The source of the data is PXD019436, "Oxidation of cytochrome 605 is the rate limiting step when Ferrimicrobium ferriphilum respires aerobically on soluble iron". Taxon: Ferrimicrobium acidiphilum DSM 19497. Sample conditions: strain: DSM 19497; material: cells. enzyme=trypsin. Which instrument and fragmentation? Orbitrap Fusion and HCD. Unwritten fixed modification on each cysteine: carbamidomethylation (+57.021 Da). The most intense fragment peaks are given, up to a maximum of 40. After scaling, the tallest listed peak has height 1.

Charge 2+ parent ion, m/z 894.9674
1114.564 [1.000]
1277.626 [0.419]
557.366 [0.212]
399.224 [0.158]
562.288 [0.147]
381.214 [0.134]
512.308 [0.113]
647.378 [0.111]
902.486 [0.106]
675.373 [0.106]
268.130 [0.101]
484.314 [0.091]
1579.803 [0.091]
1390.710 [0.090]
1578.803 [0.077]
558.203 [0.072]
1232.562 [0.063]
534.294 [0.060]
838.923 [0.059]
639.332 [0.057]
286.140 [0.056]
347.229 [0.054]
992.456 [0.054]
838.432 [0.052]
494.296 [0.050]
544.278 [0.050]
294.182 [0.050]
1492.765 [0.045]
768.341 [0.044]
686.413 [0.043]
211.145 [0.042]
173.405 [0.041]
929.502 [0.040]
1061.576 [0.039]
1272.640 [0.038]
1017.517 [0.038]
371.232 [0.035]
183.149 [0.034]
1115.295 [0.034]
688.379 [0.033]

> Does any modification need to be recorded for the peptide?
Nope.

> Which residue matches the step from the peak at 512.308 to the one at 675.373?
The gap amounts to 163.065; the matching residue is tyrosine (Y) at residue mass 163.063.

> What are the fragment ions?
- 347.229: y3 +TVK
- 557.366: y5 +PI
- 686.413: y6 +E
- 902.486: y8 +SE
- 1017.517: y9 +D
- 1114.564: y10 +P
- 1277.626: y11 +Y
- 1390.710: y12 +L
- 1578.803: y14 +ST
- 838.432: y15++ +P
- 211.145: b2 +LP
- 399.224: b4 +ST
- 512.308: b5 +L
- 675.373: b6 +Y
- 1232.562: b11
- 381.214: b4-H2O
- 494.296: b5-H2O
- 183.149: a2
- 371.232: a4
- 484.314: a5
- 647.378: a6
- 268.130: int PST-H2O
- 286.140: int PST
- 558.203: int PDSEE
- 562.288: int PSTLY
- 1579.803: y14 isotope

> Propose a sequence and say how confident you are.
LPSTLYPDSEEPITVK, probability 99%